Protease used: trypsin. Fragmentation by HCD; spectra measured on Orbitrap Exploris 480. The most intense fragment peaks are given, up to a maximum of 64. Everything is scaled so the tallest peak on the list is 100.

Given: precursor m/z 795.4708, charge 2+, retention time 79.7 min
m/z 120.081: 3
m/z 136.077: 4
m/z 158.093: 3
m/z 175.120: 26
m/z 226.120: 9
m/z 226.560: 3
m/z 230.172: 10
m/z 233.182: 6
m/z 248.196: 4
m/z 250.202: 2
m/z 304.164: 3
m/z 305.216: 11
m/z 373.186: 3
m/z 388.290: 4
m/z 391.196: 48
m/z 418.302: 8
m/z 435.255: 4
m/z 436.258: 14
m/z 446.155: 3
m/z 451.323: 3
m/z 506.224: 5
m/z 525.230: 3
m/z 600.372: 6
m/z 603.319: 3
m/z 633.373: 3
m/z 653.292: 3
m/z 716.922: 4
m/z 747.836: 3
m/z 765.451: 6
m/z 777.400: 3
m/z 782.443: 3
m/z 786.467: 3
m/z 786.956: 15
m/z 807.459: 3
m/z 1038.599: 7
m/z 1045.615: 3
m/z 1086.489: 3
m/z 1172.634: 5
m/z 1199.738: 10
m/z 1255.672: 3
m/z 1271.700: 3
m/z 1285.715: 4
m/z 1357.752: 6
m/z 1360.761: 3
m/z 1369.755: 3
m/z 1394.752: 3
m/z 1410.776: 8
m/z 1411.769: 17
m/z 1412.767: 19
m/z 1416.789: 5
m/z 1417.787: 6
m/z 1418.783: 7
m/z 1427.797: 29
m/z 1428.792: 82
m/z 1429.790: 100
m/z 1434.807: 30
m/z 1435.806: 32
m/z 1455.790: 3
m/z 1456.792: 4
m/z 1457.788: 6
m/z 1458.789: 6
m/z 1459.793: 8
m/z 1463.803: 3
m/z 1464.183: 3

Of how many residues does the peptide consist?
A total of 8 residues.

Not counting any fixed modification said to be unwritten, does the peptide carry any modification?
Yes, it carries a TMTpro tag on the N-terminus and a TMTpro tag on K3.

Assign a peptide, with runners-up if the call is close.
[TMTpro]-LSK[TMTpro]FDSER, high

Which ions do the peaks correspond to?
120.081,imm. F
158.093,y1-NH3
175.120,y1
304.164,y2
305.216,tag ion
373.186,y3-H2O
391.196,y3
418.302,b1
506.224,y4
600.372,b5++
653.292,y5
782.443,SK[TMTpro]FD internal
786.467,p-H2O++
786.956,p-NH3++
1172.634,y7
1199.738,b5